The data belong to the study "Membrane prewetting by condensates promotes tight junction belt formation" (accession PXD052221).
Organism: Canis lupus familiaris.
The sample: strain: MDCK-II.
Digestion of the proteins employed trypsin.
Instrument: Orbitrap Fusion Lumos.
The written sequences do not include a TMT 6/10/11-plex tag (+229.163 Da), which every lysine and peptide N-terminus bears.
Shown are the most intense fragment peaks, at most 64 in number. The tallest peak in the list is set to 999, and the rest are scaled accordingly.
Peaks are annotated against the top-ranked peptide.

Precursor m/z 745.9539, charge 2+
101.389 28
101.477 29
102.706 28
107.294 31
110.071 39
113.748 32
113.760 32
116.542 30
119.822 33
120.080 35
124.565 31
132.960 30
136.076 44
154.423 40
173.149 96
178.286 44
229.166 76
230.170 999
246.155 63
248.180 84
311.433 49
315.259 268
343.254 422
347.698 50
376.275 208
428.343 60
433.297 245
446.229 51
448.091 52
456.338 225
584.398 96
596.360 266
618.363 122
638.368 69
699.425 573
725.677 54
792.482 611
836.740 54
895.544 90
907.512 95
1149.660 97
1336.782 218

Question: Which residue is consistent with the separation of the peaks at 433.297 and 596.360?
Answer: Peak-to-peak difference 163.063; matches tyrosine (Y), residue mass 163.063.

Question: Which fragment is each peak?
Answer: y1 +K at 376.28 | y2 +G at 433.30 | y3 +Y at 596.36 | y5 +PV at 792.48 | y6 +D at 907.51 | b1 +I at 343.25 | b2 +L at 456.34 | b3 +Q at 584.40 | b4 +D at 699.43 | b6 +PV at 895.54 | a1 at 315.26 | a2 at 428.34 | imm Y at 136.08 | intact tag at 230.17

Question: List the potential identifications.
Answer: ILQDPVYGK - 99%

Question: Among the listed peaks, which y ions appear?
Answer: y1, y2, y3, y5 and y6.